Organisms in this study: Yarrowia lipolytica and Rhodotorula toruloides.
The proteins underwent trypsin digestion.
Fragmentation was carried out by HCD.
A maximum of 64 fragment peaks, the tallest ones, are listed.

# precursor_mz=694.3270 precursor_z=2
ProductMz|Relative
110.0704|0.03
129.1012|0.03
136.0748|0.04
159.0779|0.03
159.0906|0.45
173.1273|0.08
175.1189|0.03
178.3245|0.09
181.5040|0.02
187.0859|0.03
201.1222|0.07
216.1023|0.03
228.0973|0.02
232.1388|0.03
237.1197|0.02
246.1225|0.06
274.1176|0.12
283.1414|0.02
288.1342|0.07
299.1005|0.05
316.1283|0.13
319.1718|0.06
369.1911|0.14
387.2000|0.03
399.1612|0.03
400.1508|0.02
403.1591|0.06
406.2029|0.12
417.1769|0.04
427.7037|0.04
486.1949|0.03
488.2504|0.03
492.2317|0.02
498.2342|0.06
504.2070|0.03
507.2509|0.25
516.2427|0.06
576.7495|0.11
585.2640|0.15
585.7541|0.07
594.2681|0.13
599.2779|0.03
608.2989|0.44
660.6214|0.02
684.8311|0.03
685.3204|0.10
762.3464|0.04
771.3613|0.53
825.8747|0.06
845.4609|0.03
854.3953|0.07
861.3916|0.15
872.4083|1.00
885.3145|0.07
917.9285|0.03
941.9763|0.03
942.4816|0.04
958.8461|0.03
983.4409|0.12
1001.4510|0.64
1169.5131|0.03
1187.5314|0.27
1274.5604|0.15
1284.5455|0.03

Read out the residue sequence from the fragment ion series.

The precursor ion (m/z 694.3270, charge 2+) has a neutral mass of 1386.639 Da.

y ladder from the C-terminus, baseline water + proton = 19.018:
y1 175.1189: +156.1011 = R
y2 232.1388: +57.0199 = G
y3 319.1718: +87.0330 = S
y4 406.2029: +87.0311 = S
y5 507.2509: +101.0480 = T
y6 608.2989: +101.0480 = T
y7 771.3613: +163.0624 = Y
y8 872.4083: +101.0470 = T
y9 1001.4510: +129.0427 = E
y10 1187.5314: +186.0804 = W
y11 1274.5604: +87.0290 = S
Spacing between the final y ion and MH+: 113.09 = L/I

b series, N-terminal end first, starting from the mass of a proton (1.007):
b2 201.1222: +200.1149 = a gap, perhaps L/I + S, or T + V
b3 387.2000: +186.0778 = W
b4 516.2427: +129.0427 = E

This spectrum was matched to LSWETYTTSSGR, which has a computed mass of 1386.642 Da. The masses do not tell L from I, so that choice is not read from the ladders.

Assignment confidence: confident
Labelled peaks: 136.0748 (Imm-Y) | 159.0906 (Imm-W) | 173.1273 (a2+) | 175.1189 (y1+) | 201.1222 (b2+) | 232.1388 (y2+) | 246.1225 (SW-CO internal) | 274.1176 (SW internal) | 288.1342 (WE-CO internal) | 316.1283 (WE internal) | 319.1718 (y3+) | 369.1911 (b3-H2O+) | 387.2000 (b3+) | 403.1591 (SWE internal) | 406.2029 (y4+) | 417.1769 (WET internal) | 427.7037 (y8-H2O++) | 488.2504 (a4+) | 498.2342 (b4-H2O+) | 504.2070 (SWET internal) | 507.2509 (y5+) | 516.2427 (b4+) | 585.2640 (y10-H2O++) | 585.7541 (y10-NH3++) | 594.2681 (y10++) | 599.2779 (b5-H2O+) | 608.2989 (y6+) | 685.3204 (parent-H2O++) | 762.3464 (b6-H2O+) | 771.3613 (y7+) | 854.3953 (y8-H2O+) | 872.4083 (y8+) | 983.4409 (y9-H2O+) | 1001.4510 (y9+) | 1169.5131 (y10-H2O+) | 1187.5314 (y10+) | 1274.5604 (y11+)